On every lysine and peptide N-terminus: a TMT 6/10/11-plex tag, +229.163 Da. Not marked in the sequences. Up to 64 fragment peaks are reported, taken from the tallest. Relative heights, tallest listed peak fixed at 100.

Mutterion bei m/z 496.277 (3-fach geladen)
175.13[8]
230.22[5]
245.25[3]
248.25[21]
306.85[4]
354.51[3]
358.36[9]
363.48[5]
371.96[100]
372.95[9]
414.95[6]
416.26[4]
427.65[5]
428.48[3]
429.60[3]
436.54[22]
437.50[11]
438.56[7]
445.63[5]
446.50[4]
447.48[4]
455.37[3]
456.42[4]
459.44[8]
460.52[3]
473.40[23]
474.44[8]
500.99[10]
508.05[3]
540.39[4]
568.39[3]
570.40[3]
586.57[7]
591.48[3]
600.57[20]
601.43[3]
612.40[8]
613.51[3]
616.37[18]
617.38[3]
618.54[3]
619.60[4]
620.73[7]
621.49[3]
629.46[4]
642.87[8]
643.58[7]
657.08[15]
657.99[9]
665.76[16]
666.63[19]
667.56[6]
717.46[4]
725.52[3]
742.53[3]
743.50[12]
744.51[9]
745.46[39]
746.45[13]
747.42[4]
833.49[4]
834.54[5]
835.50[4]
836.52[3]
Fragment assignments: 175.13 -> y1 +R; 416.26 -> y3 +QI; 473.40 -> y4 +G; 629.46 -> y5 +R; 742.53 -> y6 +L; 371.96 -> y6(2+); 248.25 -> y6(3+); 436.54 -> y7(2+) +E; 500.99 -> y8(2+) +E; 358.36 -> b1 +Q; 616.37 -> b3 +EE; 745.46 -> b4 +E; 600.57 -> b8(2+); 657.08 -> b9(2+) +I; 455.37 -> y4-H2O; 612.40 -> y5-NH3; 459.44 -> a2; 474.44 -> y4+i; 613.51 -> y5-NH3+i; 617.38 -> b3+i; 746.45 -> b4+i
Match: QEEELRGQIR
ID confidence: 0.99
Other possibilities: nothing close
Modified residues: only the fixed ones
Calculated monoisotopic mass: 1485.8102 Da
Share of listed intensity explained: 58%
Cleavages seen: 9 of 9
Protein match: GRIP1-associated protein 1 (GRIPAP1, Q4V328)
Location: 483-492
Organism: Homo sapiens
Neutral mass: 1485.809 Da

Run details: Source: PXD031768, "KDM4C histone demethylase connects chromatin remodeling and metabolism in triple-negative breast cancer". The sample comes from Homo sapiens. The sample: extract: KDM4C chromatin immunoprecipitation (RIME). Proteolytic enzyme: trypsin. Spectra were acquired by CID fragmentation; the instrument was LTQ Orbitrap Velos. Fragment tolerance: 0.5 m/z.